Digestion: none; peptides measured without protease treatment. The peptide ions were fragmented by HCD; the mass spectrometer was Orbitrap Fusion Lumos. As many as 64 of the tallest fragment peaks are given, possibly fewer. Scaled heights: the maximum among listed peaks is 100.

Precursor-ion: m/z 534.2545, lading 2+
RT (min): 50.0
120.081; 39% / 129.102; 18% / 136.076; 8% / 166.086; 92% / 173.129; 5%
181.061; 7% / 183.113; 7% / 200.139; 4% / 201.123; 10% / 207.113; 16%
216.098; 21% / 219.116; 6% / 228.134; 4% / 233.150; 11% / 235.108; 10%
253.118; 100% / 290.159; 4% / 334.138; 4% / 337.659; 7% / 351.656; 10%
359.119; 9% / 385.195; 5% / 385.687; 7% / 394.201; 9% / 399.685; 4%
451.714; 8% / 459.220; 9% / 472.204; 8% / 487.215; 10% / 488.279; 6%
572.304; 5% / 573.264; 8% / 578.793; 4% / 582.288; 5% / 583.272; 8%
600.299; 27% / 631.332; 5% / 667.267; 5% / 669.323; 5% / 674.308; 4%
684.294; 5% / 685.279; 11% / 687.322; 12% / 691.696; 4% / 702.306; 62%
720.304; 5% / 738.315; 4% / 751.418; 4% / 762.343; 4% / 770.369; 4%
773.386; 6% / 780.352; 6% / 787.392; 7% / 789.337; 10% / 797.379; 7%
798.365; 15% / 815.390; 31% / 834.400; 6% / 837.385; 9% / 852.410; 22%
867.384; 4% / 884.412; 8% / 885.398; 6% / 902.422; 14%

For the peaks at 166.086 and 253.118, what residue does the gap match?
Here the gap is 87.032, a match for serine (S) with its residue mass of 87.032.

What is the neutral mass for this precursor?
Neutral mass: 1066.494 Da; formula: (m/z − 1.00728) × 2.

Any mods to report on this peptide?
No.

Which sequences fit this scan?
SQKDNELSF (0.99)

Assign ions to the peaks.
120.081 -> imm F, 166.086 -> y1+, 173.129 -> int(LS-CO), 183.113 -> int(LS-H2O), 201.123 -> int(LS), 216.098 -> b2+, 235.108 -> y2-H2O+, 253.118 -> y2+, 351.656 -> b6++, 359.119 -> int(DNE), 399.685 -> b7-NH3++, 451.714 -> b8++, 459.220 -> b4+, 472.204 -> int(DNEL), 487.215 -> int(KDNE), 573.264 -> b5+, 674.308 -> a6+, 684.294 -> b6-H2O+, 685.279 -> b6-NH3+, 702.306 -> b6+, 787.392 -> a7+, 797.379 -> b7-H2O+, 798.365 -> b7-NH3+, 815.390 -> b7+, 834.400 -> y7-H2O+, 852.410 -> y7+, 884.412 -> b8-H2O+, 885.398 -> b8-NH3+, 902.422 -> b8+

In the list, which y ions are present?
y1, y2 and y7.

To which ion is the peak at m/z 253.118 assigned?
The peak at m/z 253.118 is assigned to y2+, which represents the last 2 residues (SF), charge 1+.